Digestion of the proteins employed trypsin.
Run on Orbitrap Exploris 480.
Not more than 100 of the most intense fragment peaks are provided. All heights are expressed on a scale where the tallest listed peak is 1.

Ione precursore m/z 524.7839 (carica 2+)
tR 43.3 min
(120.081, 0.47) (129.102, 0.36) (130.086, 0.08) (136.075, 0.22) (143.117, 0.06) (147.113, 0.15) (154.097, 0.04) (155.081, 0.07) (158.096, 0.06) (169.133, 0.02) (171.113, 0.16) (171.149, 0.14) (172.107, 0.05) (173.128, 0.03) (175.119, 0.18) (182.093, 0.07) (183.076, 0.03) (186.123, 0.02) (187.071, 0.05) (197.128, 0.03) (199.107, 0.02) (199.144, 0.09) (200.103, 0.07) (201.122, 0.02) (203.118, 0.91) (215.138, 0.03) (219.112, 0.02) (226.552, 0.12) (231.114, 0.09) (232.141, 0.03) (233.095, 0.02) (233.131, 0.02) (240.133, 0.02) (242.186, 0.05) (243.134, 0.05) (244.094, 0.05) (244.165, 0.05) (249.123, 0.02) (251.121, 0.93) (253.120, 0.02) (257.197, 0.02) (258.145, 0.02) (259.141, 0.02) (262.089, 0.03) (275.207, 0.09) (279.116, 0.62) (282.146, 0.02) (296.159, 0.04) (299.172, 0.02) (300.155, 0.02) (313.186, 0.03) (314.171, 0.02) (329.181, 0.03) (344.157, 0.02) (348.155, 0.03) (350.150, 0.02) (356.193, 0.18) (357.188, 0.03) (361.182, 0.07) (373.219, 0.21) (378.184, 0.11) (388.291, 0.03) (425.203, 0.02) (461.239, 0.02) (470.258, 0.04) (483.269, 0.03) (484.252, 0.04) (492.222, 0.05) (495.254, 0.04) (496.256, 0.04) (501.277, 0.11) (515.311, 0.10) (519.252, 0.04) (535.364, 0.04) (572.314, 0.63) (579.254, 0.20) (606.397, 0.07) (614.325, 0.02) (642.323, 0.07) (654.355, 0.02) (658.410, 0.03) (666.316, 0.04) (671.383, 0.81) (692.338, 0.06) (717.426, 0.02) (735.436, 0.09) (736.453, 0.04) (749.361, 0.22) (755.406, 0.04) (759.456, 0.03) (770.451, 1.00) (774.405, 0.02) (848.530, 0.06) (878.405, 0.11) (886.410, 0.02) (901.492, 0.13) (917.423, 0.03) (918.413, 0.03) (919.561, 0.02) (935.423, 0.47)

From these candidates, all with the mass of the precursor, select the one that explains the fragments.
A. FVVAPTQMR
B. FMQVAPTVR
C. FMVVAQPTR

FMVVAQPTR, option C.

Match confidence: 99%
Peak labels: 175.119 is y1 | 373.219 is y3 | 501.277 is y4 | 572.314 is y5 | 671.383 is y6 | 770.451 is y7 | 901.492 is y8 | 279.116 is b2 | 378.184 is b3 | 259.141 is y2-NH3 | 356.193 is y3-NH3 | 483.269 is y4-H2O | 484.252 is y4-NH3 | 654.355 is y6-NH3 | 251.121 is a2 | 143.117 is int VA-CO | 171.113 is int VA | 171.149 is int VV-CO | 199.107 is int PT | 199.144 is int VV | 231.114 is int MV | 299.172 is int VAQ | 120.081 is immonium F
Likely interfering peptide: QALEAFLKK (2+, m/z 524.31): 147.113 is y1 | 200.103 is b2 | 275.207 is y2 | 313.186 is b3 | 388.291 is y3 | 606.397 is y5 | 735.436 is y6 | 919.561 is y8